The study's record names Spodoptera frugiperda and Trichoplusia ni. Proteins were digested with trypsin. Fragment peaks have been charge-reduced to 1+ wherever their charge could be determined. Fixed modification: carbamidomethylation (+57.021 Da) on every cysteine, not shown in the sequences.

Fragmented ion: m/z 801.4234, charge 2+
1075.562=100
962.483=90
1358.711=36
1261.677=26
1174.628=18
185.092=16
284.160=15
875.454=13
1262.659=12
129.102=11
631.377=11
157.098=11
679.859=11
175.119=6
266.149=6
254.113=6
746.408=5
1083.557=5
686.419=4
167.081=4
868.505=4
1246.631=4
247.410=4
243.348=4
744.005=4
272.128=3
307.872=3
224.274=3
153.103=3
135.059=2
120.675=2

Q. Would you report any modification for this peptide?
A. None to report.

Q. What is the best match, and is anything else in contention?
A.
1) GVSPSVLSEDTELLR, probability 99%

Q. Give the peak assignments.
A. 129.102 (a(2)), 157.098 (b(2)), 167.081 (int SP-18), 175.119 (y(1)), 185.092 (int SP), 266.149 (int VSP-18), 284.160 (int VSP), 631.377 (y(5)), 679.859 (y(12)^2), 746.408 (y(6)), 875.454 (y(7)), 962.483 (y(8)), 1075.562 (y(9)), 1174.628 (y(10)), 1261.677 (y(11)), 1358.711 (y(12))

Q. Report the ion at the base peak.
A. You are looking at y(9) at m/z 1075.562, which corresponds to the last 9 residues (LSEDTELLR), charge 1+.

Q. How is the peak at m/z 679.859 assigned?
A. m/z 679.859 corresponds to y(12)^2, i.e. the last 12 residues (PSVLSEDTELLR), charge 2+.

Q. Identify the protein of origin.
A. Solute carrier family 2, facilitated glucose transporter member 1-like isoform X1 (LOC113508768, A0A7E5X353, Trichoplusia ni), residues 273 to 287.

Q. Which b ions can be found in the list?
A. b2.